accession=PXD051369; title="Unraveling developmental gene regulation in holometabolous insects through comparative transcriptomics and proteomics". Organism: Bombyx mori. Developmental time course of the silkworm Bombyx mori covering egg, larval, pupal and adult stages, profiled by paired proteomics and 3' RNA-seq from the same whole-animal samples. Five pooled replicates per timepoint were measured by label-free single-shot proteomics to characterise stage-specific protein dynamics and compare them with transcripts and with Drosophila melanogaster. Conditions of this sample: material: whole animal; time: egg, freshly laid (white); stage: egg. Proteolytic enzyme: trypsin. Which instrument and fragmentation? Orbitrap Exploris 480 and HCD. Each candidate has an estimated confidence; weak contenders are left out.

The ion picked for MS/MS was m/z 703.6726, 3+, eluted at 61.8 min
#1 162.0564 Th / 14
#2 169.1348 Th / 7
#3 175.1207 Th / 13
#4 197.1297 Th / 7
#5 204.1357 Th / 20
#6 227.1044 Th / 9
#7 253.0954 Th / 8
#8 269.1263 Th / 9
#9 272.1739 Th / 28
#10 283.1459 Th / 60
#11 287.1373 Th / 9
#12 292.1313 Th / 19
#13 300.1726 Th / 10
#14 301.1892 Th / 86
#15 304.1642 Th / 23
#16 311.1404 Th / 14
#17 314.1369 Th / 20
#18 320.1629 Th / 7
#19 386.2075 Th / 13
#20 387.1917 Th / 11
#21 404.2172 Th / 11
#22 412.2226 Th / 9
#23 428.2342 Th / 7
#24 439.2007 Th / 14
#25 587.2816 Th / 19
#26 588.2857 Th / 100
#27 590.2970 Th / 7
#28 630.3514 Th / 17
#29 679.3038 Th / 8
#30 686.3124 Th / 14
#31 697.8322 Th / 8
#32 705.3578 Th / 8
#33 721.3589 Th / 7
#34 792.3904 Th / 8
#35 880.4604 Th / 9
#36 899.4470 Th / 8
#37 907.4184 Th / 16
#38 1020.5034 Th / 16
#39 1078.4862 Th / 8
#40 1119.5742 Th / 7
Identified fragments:
204.14 y2
301.19 y3
705.36 y7
899.45 y9
697.83 y13^2+
311.14 b2
439.20 b3
412.22 y4-H2O
283.15 a2
Best candidate: FYQYIH(+15.99)DQVGHGAFEPGK, probability 0.35
Neutral mass: 2107.996 Da